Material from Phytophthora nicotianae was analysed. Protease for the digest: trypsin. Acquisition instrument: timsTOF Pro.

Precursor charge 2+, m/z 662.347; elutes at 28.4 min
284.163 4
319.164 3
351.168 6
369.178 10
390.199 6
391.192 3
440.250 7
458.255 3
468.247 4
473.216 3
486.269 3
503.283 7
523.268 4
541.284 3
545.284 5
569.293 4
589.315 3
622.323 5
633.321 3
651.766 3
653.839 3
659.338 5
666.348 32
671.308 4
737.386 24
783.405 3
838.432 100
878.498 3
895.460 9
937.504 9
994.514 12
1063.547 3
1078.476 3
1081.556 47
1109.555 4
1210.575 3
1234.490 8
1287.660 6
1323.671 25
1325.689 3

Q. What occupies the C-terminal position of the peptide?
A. K = lysine.

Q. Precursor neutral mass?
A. Neutral mass: 1322.679 Da; formula: (m/z − 1.00728) × 2.

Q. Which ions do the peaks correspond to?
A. y3+ (319.164); y4+ (390.199); y5+ (503.283); y6+ (666.348); y7+ (737.386); y8+ (838.432); y9+ (937.504); y10+ (994.514); y11+ (1081.556); y11++ (541.284); y11-H2O+ (1063.547); y12-NH3++ (589.315); b4-H2O+ (369.178); b5-H2O+ (468.247); b6-H2O+ (569.293); prec-NH3++ (653.839)

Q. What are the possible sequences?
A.
- ELSGVTAYLADGK (prob. 0.99)

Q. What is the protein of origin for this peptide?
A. Uncharacterized protein (AM587_10004340, A0A0W8CW84), residues 284 to 296 (other genes whose proteins hold it: 2).

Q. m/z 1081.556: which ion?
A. The annotation at m/z 1081.556 is y11+, which stands for the last 11 residues (SGVTAYLADGK), charge 1+.

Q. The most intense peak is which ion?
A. At m/z 838.432: y8+, corresponding to the last 8 residues (TAYLADGK), charge 1+.

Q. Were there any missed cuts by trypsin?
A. None were missed.